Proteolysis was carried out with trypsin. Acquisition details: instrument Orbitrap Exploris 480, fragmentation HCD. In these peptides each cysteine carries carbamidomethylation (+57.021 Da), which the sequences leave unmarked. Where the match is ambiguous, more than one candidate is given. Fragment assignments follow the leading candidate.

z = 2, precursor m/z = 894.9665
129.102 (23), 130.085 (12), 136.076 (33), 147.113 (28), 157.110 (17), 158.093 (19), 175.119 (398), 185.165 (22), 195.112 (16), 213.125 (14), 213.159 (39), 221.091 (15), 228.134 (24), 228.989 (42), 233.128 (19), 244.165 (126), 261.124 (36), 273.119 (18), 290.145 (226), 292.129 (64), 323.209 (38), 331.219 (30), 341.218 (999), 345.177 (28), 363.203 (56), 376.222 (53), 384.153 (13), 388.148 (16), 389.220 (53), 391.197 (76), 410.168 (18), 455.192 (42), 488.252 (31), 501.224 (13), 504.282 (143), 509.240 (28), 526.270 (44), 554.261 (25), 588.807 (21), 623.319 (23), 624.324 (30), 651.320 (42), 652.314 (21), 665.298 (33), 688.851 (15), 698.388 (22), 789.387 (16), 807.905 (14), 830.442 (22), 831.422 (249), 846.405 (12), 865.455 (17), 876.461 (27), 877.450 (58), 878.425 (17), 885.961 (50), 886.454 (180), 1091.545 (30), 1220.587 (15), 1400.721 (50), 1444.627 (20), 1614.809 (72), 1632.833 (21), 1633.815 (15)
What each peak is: y1 +R 175.119; y2 +D 290.145; y3 +V 389.220; y10 1091.545; y11 +E 1220.587; y15 1632.833; b6 698.388; b13 1400.721; b15 +VD 1614.809; b15++ 807.905; y1-H2O 157.110; y1-NH3 158.093; y2-NH3 273.119; precursor-H2O++ 885.961; precursor-NH3++ 886.454; int(GAY) 292.129; int(AYK) 363.203; immonium Y 136.076
Suggested sequence: RVIAEEAPGAYKDVDR
Confidence in the match: 90%
Modified residues: none | Calculated monoisotopic mass: 1787.9166 Da | Backbone bonds with an ion: 6 of 15 | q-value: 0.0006 | Order taken from the database: V2-E5, A7-D13